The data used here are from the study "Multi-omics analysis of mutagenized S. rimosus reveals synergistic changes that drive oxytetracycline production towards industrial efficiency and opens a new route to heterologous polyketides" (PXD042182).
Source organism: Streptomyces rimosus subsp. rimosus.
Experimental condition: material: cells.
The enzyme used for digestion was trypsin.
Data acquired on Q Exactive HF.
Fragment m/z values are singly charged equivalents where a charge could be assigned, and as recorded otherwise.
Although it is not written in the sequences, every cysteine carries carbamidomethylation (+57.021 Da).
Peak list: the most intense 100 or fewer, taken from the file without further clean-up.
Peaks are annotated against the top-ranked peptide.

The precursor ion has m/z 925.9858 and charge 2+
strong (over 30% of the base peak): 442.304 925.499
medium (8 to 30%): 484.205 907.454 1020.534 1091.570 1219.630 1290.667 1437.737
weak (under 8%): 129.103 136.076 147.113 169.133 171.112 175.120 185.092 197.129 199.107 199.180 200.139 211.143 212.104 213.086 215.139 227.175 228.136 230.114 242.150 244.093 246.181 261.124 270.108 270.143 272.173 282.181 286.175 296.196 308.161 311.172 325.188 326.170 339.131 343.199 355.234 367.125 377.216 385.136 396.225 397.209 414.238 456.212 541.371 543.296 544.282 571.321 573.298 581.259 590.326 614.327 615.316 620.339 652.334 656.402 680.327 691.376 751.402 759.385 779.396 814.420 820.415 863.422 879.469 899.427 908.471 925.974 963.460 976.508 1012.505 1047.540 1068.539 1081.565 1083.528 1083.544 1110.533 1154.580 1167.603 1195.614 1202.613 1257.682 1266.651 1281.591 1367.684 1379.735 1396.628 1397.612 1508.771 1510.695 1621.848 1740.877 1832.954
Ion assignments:
y1	175.120
y3	377.216
y6	620.339
y7	691.376
y8	820.415
y9	907.454
y10	1020.534
y11	1091.570
y12	1219.630
y13	1290.667
y14	1437.737
y15	1508.771
y16	1621.848
b2	230.114
b3	343.199
b4	414.238
y12-NH3	1202.613
b2-H2O	212.104
b2-NH3	213.086
b3-H2O	325.188
b3-NH3	326.170
b4-H2O	396.225
b4-NH3	397.209
b5-H2O	543.296
b5-NH3	544.282
b6-H2O	614.327
b6-NH3	615.316
b8-NH3	814.420
int(TLA)	286.175
Top hit: QTLAFAQALSEATAATTR, firm
Elemental formula: C79H131N23O28
Precursor error: +2.0 ppm
Explained intensity: 30%
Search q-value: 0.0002
Protein: Phosphodiesterase (SRIMR7_09980, A0ABY3YXC0)
Residues: 178-195
Organism: Streptomyces rimosus
Observed mass: 1849.957 Da